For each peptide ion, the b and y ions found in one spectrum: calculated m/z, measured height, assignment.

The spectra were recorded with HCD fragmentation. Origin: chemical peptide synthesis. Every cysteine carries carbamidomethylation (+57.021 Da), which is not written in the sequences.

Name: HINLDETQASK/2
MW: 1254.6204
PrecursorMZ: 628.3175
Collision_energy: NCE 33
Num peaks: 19
147.113 14 y1
234.145 27 y2
251.150 73 b2
305.182 18 y3
365.193 7 b3
412.201 5 b7^2
433.241 6 y4
478.277 6 b4
534.288 15 y5
593.304 13 b5
663.331 12 y6
722.347 17 b6
778.358 11 y7
823.394 9 b7
891.442 14 y8
951.453 10 b8
1005.485 100 y9
1022.490 7 b9
1118.569 34 y10

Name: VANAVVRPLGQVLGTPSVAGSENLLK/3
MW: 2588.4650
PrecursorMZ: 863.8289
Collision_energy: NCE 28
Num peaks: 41
147.113 8 y1
171.113 12 b2
244.166 14 y4^2
260.197 5 y2
285.156 19 b3
356.193 25 b4
416.232 2 y8^2
455.261 19 b5
487.324 4 y4
553.327 37 b11^2
554.330 10 b6
557.809 65 y11^2
602.862 38 b12^2
608.333 10 y12^2
659.404 12 b13^2
687.914 11 b14^2
693.385 4 y14^2
703.398 5 y6
710.431 16 b7
738.438 20 b15^2
760.420 31 y7
831.457 40 y8
920.568 9 b9
930.525 11 y9
940.528 4 y19^2
977.589 4 b10
1017.557 15 y10
1018.579 11 y20^2
1068.113 12 y21^2
1105.648 20 b11
1114.610 100 y11
1117.647 10 y22^2
1153.166 5 y23^2
1204.716 20 b12
1210.187 5 y24^2
1215.658 6 y12
1272.679 36 y13
1317.800 13 b13
1374.822 5 b14
1385.763 9 y14
1475.869 22 b15

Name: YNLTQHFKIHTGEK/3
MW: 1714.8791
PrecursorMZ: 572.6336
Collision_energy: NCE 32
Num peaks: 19
147.113 10 y1
278.114 63 b2
286.145 2 y5^2
333.177 17 y3
434.225 27 y4
480.269 14 y8^2
548.799 31 y9^2
571.283 27 y5
573.309 2 b9^2
612.828 12 y10^2
663.352 72 y11^2
684.367 21 y6
719.894 100 y12^2
720.873 11 b12^2
776.915 82 y13^2
812.462 24 y7
959.531 28 y8
1096.590 22 y9
1224.648 2 y10

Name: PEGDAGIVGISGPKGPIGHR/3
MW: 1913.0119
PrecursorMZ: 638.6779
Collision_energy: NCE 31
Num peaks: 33
175.119 19 y1
227.103 50 b2
284.124 12 b3
312.178 2 y2
369.199 6 y3
399.151 23 b4
431.256 4 y8^2
459.767 7 y9^2
470.188 7 b5
482.283 2 y4
503.283 14 y10^2
527.210 4 b6
559.825 4 y11^2
579.336 9 y5
588.336 27 y12^2
636.358 19 y6
637.870 37 y13^2
640.294 8 b7
694.412 8 y14^2
722.923 37 y15^2
739.362 3 b8
758.441 34 y16^2
796.384 3 b9
815.955 13 y17^2
844.466 100 y18^2
861.505 9 y8
870.457 3 b19^2
908.987 44 y19^2
918.527 11 y9
1005.559 23 y10
1118.643 3 y11
1175.664 14 y12
1274.733 7 y13

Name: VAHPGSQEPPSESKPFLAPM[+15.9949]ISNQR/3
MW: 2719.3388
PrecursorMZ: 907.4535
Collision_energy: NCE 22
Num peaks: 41
175.119 1 y1
308.172 100 b3
309.172 11 y5^2
405.224 1 b4
417.220 1 y3
431.216 5 y7^2
452.220 2 b9^2
462.246 3 b5
466.735 2 y8^2
500.746 2 b10^2
504.252 3 y4
544.262 2 b11^2
549.278 1 b6
608.783 3 b12^2
617.337 2 y5
645.337 32 y11^2
652.299 6 b13^2
677.337 5 b7
709.385 6 y12^2
716.347 40 b14^2
752.901 17 y13^2
764.873 5 b15^2
806.379 46 b8
838.407 8 b16^2
861.425 49 y7
894.949 21 b17^2
903.432 4 b9
930.468 34 b18^2
932.462 22 y8
957.991 33 y17^2
1045.546 6 y9
1086.541 2 y19^2
1087.517 3 b11
1130.057 2 y20^2
1158.568 4 y21^2
1192.614 3 y10
1207.094 66 y22^2
1216.559 14 b12
1289.667 48 y11
1303.591 10 b13
1431.686 8 b14

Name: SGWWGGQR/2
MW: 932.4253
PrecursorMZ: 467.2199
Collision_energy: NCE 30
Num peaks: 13
145.061 4 b2
175.119 6 y1
302.154 1 y5^2
303.178 1 y2
331.140 18 b3
360.199 7 y3
395.193 2 y6^2
417.220 80 y4
517.219 1 b4
574.241 1 b5
603.300 100 y5
789.379 7 y6
846.401 3 y7

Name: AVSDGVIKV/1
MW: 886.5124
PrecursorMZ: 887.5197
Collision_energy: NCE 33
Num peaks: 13
171.113 14 b2
246.181 62 y2
258.145 5 b3
359.265 45 y3
373.172 14 b4
430.193 100 b5
458.334 4 y4
515.355 24 y5
529.262 66 b6
630.382 9 y6
642.346 13 b7
717.414 20 y7
770.441 4 b8

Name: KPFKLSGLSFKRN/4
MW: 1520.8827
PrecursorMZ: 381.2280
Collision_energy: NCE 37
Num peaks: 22
133.061 1 y1
209.132 9 y3^2
226.155 7 b2
282.666 10 y4^2
289.162 27 y2
326.182 20 y5^2
373.223 17 b3
382.724 9 y6^2
411.235 14 y7^2
417.257 57 y3
454.751 26 y8^2
465.270 2 y12^3
501.318 4 b4
511.293 7 y9^2
564.325 45 y4
575.341 11 y10^2
648.875 2 y11^2
651.357 100 y5
764.441 11 y6
821.463 22 y7
908.495 53 y8
1021.579 29 y9

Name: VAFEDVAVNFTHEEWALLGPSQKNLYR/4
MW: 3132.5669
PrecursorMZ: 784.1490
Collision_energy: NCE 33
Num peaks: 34
171.113 100 b2
175.119 56 y1
318.181 29 b3
338.182 6 y2
447.224 10 b4
451.266 9 y3
503.277 53 y8^2
531.788 68 y9^2
562.251 30 b5
565.309 18 y4
588.330 32 y10^2
644.872 15 y11^2
680.391 9 y12^2
681.353 20 y17^3
693.404 9 y5
730.376 16 y18^3
768.390 32 y19^3
801.413 42 y20^3
821.463 10 y6
825.092 34 y21^3
858.115 14 y22^3
896.457 39 y23^3
908.495 13 y7
939.472 40 y24^3
971.003 18 y16^2
988.494 19 y25^3
1005.548 47 y8
1021.526 21 y17^2
1062.569 92 y9
1095.061 17 y18^2
1152.082 37 y19^2
1175.653 34 y10
1201.616 26 y20^2
1237.135 21 y21^2

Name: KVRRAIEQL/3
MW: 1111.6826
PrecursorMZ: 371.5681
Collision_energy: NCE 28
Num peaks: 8
132.102 15 y1
270.690 2 b4^2
306.209 4 b5^2
362.751 8 b6^2
427.272 100 b7^2
491.301 98 b8^2
492.801 2 y8^2
853.537 1 b7